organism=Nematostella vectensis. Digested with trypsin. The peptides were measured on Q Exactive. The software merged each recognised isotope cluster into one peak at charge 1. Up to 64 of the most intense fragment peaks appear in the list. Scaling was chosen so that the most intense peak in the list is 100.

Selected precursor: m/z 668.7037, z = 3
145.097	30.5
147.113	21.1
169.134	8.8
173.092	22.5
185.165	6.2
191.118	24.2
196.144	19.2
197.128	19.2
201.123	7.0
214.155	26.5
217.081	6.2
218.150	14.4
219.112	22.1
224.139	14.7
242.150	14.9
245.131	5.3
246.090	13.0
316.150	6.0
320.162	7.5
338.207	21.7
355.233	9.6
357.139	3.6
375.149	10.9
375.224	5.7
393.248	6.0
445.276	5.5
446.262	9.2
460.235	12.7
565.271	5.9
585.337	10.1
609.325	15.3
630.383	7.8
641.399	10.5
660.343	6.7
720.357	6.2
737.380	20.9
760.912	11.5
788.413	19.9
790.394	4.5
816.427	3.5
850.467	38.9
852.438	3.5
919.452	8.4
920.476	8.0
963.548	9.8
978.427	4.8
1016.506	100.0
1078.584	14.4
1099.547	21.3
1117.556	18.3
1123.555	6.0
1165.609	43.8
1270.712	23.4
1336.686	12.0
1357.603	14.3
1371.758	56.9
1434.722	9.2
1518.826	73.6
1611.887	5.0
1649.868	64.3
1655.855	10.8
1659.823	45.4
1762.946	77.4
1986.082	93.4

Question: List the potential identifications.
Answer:
- QLLMFTTGSDRIPVGGLAK [firm]

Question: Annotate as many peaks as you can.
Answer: 147.113 y1, 218.150 y2, 445.276 y5, 641.399 y7, 585.337 y12^2, 1270.712 y13, 1371.758 y14, 1518.826 y15, 1649.868 y16, 1762.946 y17, 242.150 b2, 355.233 b3, 201.123 y2-NH3, 816.427 y16-H2O^2, 224.139 b2-H2O, 338.207 b3-NH3, 1655.855 b16-H2O, 214.155 a2

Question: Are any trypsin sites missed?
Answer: Yes, 1; the enzyme did not cut after R11.

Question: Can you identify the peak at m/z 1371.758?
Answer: For m/z 1371.758, the assignment is y14: the last 14 residues (TTGSDRIPVGGLAK), charge 1+.

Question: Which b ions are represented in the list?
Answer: b2 and b3.

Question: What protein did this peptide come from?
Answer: Ubiquitin-protein ligase E3A (NEMVEDRAFT_v1g243312, A7S732), residues 726 to 744.